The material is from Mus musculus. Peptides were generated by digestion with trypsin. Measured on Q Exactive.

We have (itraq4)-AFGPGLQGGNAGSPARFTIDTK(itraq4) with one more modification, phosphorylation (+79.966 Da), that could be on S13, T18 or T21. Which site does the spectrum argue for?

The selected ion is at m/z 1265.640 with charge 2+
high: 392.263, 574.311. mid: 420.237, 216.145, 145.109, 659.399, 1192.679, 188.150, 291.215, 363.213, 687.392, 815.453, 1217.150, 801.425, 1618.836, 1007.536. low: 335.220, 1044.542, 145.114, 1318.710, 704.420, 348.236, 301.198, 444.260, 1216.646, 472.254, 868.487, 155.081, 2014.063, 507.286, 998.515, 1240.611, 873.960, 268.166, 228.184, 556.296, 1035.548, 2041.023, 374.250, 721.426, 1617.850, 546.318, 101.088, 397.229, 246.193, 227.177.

The modification resides on S13; written in full, (itraq4)-AFGPGLQGGNAGS(ph)PARFTIDTK(itraq4). It is S13, and not T18, that fits y5 at 721.426, y6 at 868.487 and y9 at 1192.679. y2 at 392.263, y6 at 868.487 and y9 at 1192.679: consistent with S13, not with T21.

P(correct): 99%
Peak identities: 291.215 (y1); 392.263 (y2); 507.286 (y3); 721.426 (y5); 868.487 (y6); 1192.679 (y9); 216.145 (b1); 363.213 (b2); 420.237 (b3); 574.311 (b5); 687.392 (b6); 815.453 (b7); 374.250 (y2-H2O); 1318.710 (y11-H3PO4); 1617.850 (y15-H3PO4); 1035.548 (y20-H3PO4++); 556.296 (b5-H2O); 1240.611 (b13-H3PO4); 2041.023 (b20-H3PO4); 188.150 (a1); 335.220 (a2); 546.318 (a5); 659.399 (a6); 1216.646 (parent-H3PO4++); 155.081 (internal-GP); 268.166 (internal-PGL); 145.109 (cleaved tag)